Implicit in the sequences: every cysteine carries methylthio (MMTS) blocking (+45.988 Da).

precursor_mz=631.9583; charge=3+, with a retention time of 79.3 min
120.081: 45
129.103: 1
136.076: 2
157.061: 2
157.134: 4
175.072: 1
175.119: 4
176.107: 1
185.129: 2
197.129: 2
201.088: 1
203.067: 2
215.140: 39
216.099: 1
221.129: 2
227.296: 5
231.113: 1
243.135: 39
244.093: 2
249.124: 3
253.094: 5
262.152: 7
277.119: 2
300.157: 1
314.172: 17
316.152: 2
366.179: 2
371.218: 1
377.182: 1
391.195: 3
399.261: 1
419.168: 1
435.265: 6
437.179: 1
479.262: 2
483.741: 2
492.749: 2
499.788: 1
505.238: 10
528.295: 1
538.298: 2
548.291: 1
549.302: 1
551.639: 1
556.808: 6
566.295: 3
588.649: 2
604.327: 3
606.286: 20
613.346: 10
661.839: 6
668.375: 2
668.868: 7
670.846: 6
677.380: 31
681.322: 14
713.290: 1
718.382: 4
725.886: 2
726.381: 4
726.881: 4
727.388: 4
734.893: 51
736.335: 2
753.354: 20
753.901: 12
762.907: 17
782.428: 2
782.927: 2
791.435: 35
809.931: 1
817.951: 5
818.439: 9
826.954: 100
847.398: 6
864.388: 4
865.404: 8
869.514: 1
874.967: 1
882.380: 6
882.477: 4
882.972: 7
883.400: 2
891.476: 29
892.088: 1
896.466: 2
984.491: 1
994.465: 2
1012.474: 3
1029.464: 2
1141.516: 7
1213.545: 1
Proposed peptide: SDLLHDPSFEFTNESR - confident
Cleavages seen: 12 of 15; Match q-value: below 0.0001; Precursor neutral mass: 1892.853 Da; Order not shown by the fragments: S1-D2, L4-H5, P7-S8
Fragment assignments:
120.081 immonium F
753.354 y6+
606.286 y5+
681.322 b6+
505.238 y4+
865.404 b8+
262.152 y2+
1141.516 b10+
847.398 b8-H2O+
864.388 y7-H2O+
175.119 y1+
1012.474 b9+
566.295 b5+
391.195 y3+
203.067 b2+
994.465 b9-H2O+
316.152 b3+
479.262 int DLLH
1029.464 y8+
736.335 y6-NH3+
538.298 a5+
366.179 int LHD
377.182 y6++
1213.545 y10+
437.179 int HDPS
175.072 a2+

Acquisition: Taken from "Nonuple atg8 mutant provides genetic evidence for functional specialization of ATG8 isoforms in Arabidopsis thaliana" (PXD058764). Organism: Arabidopsis thaliana. Sample conditions: strain: Col-0; material: seedlings, 7-day-old; extract: streptavidin pull-down of biotinylated proteins, on-bead trypsin digest. Protein digestion was performed with trypsin. Instrument: Orbitrap Exploris 480, HCD.